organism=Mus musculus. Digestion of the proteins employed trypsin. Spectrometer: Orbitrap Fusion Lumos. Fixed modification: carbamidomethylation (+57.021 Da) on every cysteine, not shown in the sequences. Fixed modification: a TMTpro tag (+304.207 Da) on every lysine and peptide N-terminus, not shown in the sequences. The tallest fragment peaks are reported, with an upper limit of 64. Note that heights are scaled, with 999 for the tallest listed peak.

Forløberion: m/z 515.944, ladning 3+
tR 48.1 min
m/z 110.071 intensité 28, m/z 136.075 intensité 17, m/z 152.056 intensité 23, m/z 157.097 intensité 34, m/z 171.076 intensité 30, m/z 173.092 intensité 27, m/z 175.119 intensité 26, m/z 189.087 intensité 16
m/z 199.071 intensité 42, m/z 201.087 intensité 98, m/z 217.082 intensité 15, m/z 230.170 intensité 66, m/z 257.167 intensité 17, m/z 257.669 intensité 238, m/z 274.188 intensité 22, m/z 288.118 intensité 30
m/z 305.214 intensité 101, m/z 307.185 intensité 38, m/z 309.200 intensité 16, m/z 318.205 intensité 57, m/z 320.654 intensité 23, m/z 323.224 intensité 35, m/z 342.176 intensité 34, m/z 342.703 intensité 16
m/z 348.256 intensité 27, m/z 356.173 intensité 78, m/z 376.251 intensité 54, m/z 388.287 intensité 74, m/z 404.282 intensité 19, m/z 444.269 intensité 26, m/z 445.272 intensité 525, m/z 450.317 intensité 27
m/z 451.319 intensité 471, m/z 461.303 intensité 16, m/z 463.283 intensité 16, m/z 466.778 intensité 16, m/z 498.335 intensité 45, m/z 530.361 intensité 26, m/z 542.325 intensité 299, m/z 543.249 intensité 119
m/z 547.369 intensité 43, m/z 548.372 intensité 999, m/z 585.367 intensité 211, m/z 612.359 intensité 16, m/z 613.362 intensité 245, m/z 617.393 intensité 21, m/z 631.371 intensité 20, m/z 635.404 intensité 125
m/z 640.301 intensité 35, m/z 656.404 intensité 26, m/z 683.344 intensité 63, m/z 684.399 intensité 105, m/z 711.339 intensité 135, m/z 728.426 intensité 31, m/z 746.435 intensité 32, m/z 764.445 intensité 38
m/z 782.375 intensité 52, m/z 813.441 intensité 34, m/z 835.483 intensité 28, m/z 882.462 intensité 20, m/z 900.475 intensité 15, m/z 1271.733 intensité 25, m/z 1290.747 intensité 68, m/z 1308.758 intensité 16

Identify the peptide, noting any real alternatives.
#1 AS(+79.97)PAAESPK (confidence 99%)

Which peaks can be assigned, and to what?
173.092 internal AE-CO, 189.087 internal ES-CO, 199.071 internal ES-H2O, 201.087 internal AE, 217.082 internal ES, 288.118 internal AES, 305.214 whole tag, 309.200 y3-H2O++, 318.205 y3++, 348.256 a1+, 376.251 b1+, 445.272 b2-H3PO4+, 451.319 y1+, 530.361 y2-H2O+, 542.325 b3-H3PO4+, 543.249 b2+, 548.372 y2+, 613.362 b4-H3PO4+, 617.393 y3-H2O+, 635.404 y3+, 640.301 b3+, 683.344 a4+, 684.399 b5-H3PO4+, 711.339 b4+, 746.435 y4-H2O+, 764.445 y4+, 782.375 b5+, 813.441 b6-H3PO4+, 835.483 y5+, 900.475 b7-H3PO4+

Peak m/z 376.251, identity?
The peak at m/z 376.251 comes from b1+, that is, the first residue (A), charge 1+.

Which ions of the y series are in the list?
y1, y2, y3, y4 and y5.

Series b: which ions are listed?
b1, b2, b3, b4 and b5.